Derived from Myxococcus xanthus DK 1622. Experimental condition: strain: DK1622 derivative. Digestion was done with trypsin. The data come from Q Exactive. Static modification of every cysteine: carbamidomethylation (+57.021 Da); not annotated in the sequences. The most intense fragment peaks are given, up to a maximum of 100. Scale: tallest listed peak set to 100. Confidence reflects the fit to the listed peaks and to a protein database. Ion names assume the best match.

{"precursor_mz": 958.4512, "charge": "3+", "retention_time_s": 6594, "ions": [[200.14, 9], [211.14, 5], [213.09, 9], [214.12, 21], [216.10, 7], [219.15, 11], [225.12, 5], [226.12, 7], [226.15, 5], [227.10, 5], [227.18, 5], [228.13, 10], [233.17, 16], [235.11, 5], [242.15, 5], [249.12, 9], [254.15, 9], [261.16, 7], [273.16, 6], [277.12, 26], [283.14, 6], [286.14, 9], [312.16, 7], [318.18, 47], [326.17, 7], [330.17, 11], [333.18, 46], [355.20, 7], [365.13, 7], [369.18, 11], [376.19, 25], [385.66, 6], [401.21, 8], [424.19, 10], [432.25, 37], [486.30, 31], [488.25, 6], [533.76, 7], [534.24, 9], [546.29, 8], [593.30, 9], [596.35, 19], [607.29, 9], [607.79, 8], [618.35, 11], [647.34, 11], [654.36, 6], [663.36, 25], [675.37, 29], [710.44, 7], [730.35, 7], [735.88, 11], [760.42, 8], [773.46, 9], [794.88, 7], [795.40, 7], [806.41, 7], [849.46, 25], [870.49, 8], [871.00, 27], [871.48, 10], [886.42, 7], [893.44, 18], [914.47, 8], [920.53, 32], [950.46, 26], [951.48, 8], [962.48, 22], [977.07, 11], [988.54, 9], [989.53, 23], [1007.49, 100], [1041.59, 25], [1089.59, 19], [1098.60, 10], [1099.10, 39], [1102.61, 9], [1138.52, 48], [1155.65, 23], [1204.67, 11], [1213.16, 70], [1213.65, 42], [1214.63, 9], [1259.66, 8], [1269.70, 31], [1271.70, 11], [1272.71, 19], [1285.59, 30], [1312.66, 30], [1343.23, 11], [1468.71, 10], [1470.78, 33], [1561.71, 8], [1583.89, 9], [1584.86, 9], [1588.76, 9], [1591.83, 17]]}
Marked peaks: 225.12 = b2-17, 242.15 = b2, 286.14 = int. VGE, 333.18 = y3, 365.13 = int. GCF, 376.19 = int. VFE, 424.19 = int. FEF, 432.25 = y4, 533.76 = b10^2, 607.29 = b11^2, 618.35 = y6, 663.36 = b6, 675.37 = y7, 794.88 = b14^2, 806.41 = y8, 849.46 = b8, 893.44 = y9, 950.46 = y10, 1007.49 = y11, 1138.52 = y12, 1285.59 = y13, 1312.66 = b12, 1561.71 = y15, 1588.76 = b14
Assignment: IQGHQVSVGCFVFEFMGGSMGSVVGEK, near certain, 99%
Modifications: only the fixed ones
Measured neutral mass: 2872.332 Da
Order not shown by the fragments: I1-Q2, G3-V6, S7-V8, G9-C10, F13-E14, S22-V23, G25-K27